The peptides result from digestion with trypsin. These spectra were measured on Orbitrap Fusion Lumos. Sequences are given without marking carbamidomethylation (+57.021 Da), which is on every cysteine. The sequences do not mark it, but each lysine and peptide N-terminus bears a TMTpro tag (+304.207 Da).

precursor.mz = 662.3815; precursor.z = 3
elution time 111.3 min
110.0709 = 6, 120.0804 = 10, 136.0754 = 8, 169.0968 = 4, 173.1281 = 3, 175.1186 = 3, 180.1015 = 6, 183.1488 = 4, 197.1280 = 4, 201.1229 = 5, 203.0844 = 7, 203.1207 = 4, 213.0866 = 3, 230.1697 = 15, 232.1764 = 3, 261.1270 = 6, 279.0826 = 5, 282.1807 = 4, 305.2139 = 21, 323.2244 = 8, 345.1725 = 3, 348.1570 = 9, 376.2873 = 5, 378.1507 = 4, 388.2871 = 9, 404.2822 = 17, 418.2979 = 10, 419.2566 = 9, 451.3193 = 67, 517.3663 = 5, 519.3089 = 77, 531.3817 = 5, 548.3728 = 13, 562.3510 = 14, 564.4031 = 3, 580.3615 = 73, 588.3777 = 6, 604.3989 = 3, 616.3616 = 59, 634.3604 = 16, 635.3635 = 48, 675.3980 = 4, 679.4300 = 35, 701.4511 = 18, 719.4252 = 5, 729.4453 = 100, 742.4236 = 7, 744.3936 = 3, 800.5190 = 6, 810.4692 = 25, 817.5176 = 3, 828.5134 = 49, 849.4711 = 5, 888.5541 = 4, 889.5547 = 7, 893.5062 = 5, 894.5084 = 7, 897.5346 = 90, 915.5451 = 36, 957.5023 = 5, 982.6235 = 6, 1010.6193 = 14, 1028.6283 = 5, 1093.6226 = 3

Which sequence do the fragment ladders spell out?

The precursor is at m/z 662.3815, its charge is 3+, and its neutral mass is 1984.123 Da.

From a start of water plus a proton (19.018), the y ions read from the C-terminal end:
y1 451.3193: +432.3015 = K(+304.21)
y2 580.3615: +129.0422 = E
y3 679.4300: +99.0685 = V
y4 810.4692: +131.0392 = M
y5 957.5023: +147.0331 = M(+15.99)
Gap from the last y ion to MH+: 1027.63 = a gap that this step does not resolve

Reading the b ions from the N-terminus, with a proton (1.007) as the start:
b1 404.2822: +403.2749 = V with the terminal +304.21
b2 519.3089: +115.0267 = D
b3 616.3616: +97.0527 = P
b4 729.4453: +113.0837 = L/I
b5 828.5134: +99.0681 = V
b6 915.5451: +87.0317 = S
b7 1028.6283: +113.0832 = L/I

The match is VDPLVSLM[Oxidation]MVEK (calculated mass 1984.123 Da). These steps cannot tell L from I.

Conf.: firm, 98%
Peak identities: y1 = 451.3193, y2 = 580.3615, y3 = 679.4300, y4 = 810.4692, y5 = 957.5023, b1 = 404.2822, b2 = 519.3089, b3 = 616.3616, b4 = 729.4453, b5 = 828.5134, b6 = 915.5451, b7 = 1028.6283, y2-H2O = 562.3510, y5-CH4SO = 893.5062, y7-CH4SO = 1093.6226, b6-H2O = 897.5346, b7-H2O = 1010.6193, a1 = 376.2873, a4 = 701.4511, a5 = 800.5190, int(SL-CO) = 173.1281, int(SL) = 201.1229, int(DP) = 213.0866, int(LM[Oxidation]) = 261.1270, int(M[Oxidation]M) = 279.0826, int(SLM[Oxidation]) = 348.1570, int(M[Oxidation]MV) = 378.1507, cleaved tag = 305.2139